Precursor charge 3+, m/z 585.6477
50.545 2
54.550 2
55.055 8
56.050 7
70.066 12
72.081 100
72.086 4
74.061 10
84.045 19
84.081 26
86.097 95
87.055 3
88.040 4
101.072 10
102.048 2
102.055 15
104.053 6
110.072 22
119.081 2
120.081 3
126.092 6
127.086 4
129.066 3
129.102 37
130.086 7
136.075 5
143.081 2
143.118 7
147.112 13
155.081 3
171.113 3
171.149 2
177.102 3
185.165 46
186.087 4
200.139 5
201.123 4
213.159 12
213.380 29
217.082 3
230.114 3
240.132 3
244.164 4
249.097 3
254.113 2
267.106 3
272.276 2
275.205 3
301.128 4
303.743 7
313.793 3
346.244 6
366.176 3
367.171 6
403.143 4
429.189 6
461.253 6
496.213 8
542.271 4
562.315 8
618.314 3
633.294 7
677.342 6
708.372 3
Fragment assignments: 72.08: V immonium | 86.10: L/I immonium | 185.17: a(2) | 129.10: y(1)-H2O | 84.08: K-NH3 immonium | 110.07: H immonium | 84.05: E-H2O immonium | 102.06: E immonium | 147.11: y(1) | 213.16: b(2) | 74.06: y(1)(2+) | 101.07: Q immonium | 562.32: y(5) | 496.21: int TQHE | 130.09: y(1)-NH3 | 143.12: int GI-CO | 677.34: y(6) | 346.24: y(3) | 367.17: int TQH | 200.14: int AK | 88.04: D immonium | 403.14: int DTDA | 201.12: int VT | 267.11: int HE | 275.21: y(2) | 230.11: int TQ | 708.37: b(6) | 171.11: int GI | 217.08: int DT | 249.10: int HE-H2O | 366.18: int HEV
Leading candidate: VLTQHEVTGIDTDAKK
Confidence: 90%
Theoretical neutral mass: 1753.9210 Da; Intensity explained: 75%; Bonds covered: 7 of 15; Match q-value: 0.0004; Precursor neutral mass: 1753.921 Da

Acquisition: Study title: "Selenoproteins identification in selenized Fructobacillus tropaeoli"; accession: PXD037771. Organism(s): Fructobacillus tropaeoli. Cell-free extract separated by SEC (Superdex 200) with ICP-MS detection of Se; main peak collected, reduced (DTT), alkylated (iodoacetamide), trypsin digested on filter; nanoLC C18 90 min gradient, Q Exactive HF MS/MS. Recorded for this sample: strain: CRL 2034; material: cell-free extract; medium: MRSf; time: 24 h growth; extract: size-exclusion chromatography selenium peak fraction, trypsin digest. Protein cleavage by trypsin. Precursors were fragmented using HCD; instrument: Q Exactive HF.